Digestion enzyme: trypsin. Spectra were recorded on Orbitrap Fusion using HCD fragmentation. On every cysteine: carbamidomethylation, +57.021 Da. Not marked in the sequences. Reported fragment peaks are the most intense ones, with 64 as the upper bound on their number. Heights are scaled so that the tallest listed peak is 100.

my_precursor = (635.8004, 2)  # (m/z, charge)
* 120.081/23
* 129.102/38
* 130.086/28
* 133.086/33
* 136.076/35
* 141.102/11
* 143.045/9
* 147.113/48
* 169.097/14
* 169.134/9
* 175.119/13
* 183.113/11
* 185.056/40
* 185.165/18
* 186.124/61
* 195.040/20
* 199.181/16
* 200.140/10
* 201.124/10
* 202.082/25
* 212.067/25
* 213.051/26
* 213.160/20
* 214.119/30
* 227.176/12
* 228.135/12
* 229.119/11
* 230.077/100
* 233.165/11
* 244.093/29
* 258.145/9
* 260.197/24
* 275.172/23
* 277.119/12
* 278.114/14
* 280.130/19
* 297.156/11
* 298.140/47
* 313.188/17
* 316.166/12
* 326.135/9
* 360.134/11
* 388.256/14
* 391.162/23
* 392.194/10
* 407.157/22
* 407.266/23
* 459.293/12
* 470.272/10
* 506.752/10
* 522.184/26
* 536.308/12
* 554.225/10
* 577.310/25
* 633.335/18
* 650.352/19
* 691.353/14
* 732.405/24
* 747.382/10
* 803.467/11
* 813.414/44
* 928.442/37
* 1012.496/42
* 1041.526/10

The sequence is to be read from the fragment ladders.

A neutral mass of 1269.586 Da follows from the precursor at m/z 635.8004 with charge 2+.

y ladder (C-terminus first), start = water + proton (19.018):
y1 147.113: +128.095 = K
y2 260.197: +113.084 = L/I
y3 407.266: +147.069 = F
y4 536.308: +129.042 = E
y5 650.352: +114.044 = N
y6 813.414: +163.062 = Y
y7 928.442: +115.028 = D
y8 1041.526: +113.084 = L/I
Beyond the last y ion, up to the whole peptide (MH+): 229.07 = a gap that fits D + N (order open)

Partial sequence: <229.07>LDYNEFLK. Leu and Ile weigh the same, so both are written L.

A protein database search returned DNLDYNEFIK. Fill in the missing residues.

229.07 = DN (calculated 229.070)
Peptide mass: 1269.588 Da (calculated).

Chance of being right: 0.99
Ions assigned: 120.08 is imm. F | 129.10 is y1-H2O | 130.09 is y1-NH3 | 136.08 is imm. Y | 147.11 is y1 | 202.08 is a2 | 212.07 is b2-H2O | 213.05 is b2-NH3 | 230.08 is b2 | 260.20 is y2 | 326.14 is b3-NH3 | 391.16 is int(NEF) | 407.16 is int(YNE) | 407.27 is y3 | 522.18 is int(DYNE) | 536.31 is y4 | 554.23 is int(YNEF) | 650.35 is y5 | 813.41 is y6 | 928.44 is y7 | 1041.53 is y8